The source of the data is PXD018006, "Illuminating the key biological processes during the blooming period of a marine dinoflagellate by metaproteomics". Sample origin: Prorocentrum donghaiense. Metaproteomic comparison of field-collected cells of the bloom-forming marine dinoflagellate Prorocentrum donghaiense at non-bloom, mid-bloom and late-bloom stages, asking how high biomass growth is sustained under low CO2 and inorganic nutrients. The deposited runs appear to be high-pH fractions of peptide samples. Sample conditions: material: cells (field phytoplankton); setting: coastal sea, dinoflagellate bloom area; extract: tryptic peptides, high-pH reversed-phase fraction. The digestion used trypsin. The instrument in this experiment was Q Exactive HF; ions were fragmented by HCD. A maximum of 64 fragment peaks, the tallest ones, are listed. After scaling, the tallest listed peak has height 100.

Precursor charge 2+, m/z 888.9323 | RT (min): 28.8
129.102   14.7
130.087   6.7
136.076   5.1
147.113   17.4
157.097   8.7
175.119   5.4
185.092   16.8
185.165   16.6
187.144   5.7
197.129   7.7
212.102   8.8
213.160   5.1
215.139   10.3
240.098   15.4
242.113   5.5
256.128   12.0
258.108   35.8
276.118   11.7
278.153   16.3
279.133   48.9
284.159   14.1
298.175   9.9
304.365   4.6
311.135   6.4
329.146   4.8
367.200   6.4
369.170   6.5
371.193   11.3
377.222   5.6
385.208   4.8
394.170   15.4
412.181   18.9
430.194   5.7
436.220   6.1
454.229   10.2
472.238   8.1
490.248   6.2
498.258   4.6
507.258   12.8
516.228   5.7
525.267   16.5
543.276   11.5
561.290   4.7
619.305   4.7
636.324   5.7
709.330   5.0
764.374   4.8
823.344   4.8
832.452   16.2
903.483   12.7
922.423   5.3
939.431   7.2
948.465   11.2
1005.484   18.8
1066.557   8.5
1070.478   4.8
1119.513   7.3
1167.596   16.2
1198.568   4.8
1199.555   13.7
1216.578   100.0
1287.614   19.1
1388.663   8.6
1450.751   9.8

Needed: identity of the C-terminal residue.
Lysine, symbol K.

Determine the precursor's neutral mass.
1775.850 Da = 2 × (m/z − 1.00728).

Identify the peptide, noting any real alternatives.
* SSTLTAPNGPSQQMVMK: very high, 99%

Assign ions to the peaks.
147.113 = y1 | 278.153 = y2 | 377.222 = y3 | 636.324 = y5 | 764.374 = y6 | 948.465 = y8 | 1005.484 = y9 | 1119.513 = y10 | 1216.578 = y11 | 1287.614 = y12 | 1388.663 = y13 | 276.118 = b3 | 490.248 = b5 | 561.290 = b6 | 129.102 = y1-18 | 130.087 = y1-17 | 1198.568 = y11-18 | 1199.555 = y11-17 | 258.108 = b3-18 | 371.193 = b4-18 | 472.238 = b5-18 | 543.276 = b6-18 | 157.097 = internal PS-28 | 185.092 = internal PS | 187.144 = internal TL-28 | 197.129 = internal TL-18 | 212.102 = internal PN | 215.139 = internal TL | 242.113 = internal GPS

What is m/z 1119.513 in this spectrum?
That's y10 at m/z 1119.513, in other words the last 10 residues (NGPSQQMVMK), charge 1+.

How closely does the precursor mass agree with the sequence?
Calc. m/z 888.9346, error -2.6 ppm.

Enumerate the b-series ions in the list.
b3, b5 and b6.